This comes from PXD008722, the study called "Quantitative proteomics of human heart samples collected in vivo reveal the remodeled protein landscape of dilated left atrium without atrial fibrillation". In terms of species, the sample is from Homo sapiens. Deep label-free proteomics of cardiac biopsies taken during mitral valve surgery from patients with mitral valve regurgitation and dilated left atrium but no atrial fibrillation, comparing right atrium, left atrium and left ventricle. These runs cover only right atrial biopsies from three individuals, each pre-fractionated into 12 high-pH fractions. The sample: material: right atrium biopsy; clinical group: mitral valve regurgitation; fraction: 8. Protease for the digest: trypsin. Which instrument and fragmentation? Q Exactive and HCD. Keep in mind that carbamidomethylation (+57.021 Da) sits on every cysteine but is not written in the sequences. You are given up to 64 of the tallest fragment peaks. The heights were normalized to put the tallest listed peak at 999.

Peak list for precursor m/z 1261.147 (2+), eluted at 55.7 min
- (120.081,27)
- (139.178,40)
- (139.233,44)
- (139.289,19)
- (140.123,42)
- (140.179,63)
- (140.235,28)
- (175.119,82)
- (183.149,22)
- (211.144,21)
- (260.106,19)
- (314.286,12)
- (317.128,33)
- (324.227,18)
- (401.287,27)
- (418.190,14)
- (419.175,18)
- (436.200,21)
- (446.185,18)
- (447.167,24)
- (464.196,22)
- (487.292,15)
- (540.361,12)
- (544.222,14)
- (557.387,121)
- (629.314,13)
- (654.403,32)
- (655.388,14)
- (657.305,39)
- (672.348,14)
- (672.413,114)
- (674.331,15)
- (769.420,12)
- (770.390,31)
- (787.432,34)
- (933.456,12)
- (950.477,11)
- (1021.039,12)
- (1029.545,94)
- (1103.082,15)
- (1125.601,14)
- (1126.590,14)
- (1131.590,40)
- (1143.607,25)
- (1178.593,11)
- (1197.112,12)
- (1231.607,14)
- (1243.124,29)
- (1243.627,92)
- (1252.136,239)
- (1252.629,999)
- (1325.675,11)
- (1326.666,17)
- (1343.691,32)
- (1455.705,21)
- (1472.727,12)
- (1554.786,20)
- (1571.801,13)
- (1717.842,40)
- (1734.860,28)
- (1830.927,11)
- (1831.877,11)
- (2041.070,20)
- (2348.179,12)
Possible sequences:
- QMGFPLIYVEAEQVEDDRLLR	almost certain, 99%
Formula: C112H177N29O35S; Calculated mass: 2520.2683 Da; Share of listed intensity explained: 82%; Bonds covered: 13 of 20; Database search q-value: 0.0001; Protein: Puromycin-sensitive aminopeptidase (NPEPPS, P55786); Taxon: Homo sapiens; Precursor neutral mass: 2520.279 Da
Peaks accounted for:
| m/z | ion |
|---|---|
| 120.08 | Imm-F |
| 175.12 | y1 |
| 183.15 | internal PL-CO |
| 211.14 | internal PL |
| 260.11 | b2 |
| 317.13 | b3 |
| 324.23 | internal PLI |
| 401.29 | y3 |
| 436.20 | a4 |
| 446.19 | b4-H2O |
| 447.17 | b4-NH3 |
| 464.20 | b4 |
| 487.29 | internal PLIY |
| 540.36 | y4-NH3 |
| 544.22 | b5-NH3 |
| 557.39 | y4 |
| 654.40 | y5-H2O |
| 655.39 | y5-NH3 |
| 657.31 | b6-NH3 |
| 672.35 | y11++ |
| 672.41 | y5 |
| 674.33 | b6 |
| 770.39 | b7-NH3 |
| 933.46 | b8-NH3 |
| 950.48 | b8 |
| 1021.04 | y17-NH3++ |
| 1029.55 | y17++ |
| 1103.08 | y18++ |
| 1125.60 | y9-H2O |
| 1126.59 | y9-NH3 |
| 1131.59 | y19++ |
| 1143.61 | y9 |
| 1178.59 | b10 |
| 1197.11 | y20++ |
| 1231.61 | b11-H2O |
| 1252.14 | p-H2O++ |
| 1252.63 | p-NH3++ |
| 1325.68 | y11-H2O |
| 1326.67 | y11-NH3 |
| 1343.69 | y11 |
| 1455.71 | y12-NH3 |
| 1472.73 | y12 |
| 1554.79 | y13-NH3 |
| 1571.80 | y13 |
| 1830.93 | y15-NH3 |
| 2041.07 | y17-NH3 |